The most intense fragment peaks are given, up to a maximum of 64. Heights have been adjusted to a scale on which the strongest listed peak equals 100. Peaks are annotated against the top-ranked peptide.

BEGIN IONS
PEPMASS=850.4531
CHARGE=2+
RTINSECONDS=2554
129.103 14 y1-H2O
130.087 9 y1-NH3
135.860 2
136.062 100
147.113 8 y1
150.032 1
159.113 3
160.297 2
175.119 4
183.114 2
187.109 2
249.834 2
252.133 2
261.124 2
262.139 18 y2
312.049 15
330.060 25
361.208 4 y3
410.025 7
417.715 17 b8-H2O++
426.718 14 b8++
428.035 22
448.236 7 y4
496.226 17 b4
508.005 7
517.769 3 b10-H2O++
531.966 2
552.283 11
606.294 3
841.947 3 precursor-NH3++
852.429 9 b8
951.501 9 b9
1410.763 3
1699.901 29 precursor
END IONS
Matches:
1) RSHDALTAVTSLSVDK: 0.90
Modifications: none; Elemental formula: C71H122N22O26; Calculated monoisotopic mass: 1698.8901 Da; Precursor error: +0.9 ppm; Explained intensity: 42%; Bond coverage: 7 of 15; Precursor neutral mass: 1698.892 Da; Residues whose order the peaks leave open: R1-D4, A5-A8, T10-L12

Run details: Runs appear to be phosphoproteomic analyses (HAMMOC phosphopeptide enrichment) of Klebsiella pneumoniae and a magA-related sample. Proteins were digested with trypsin.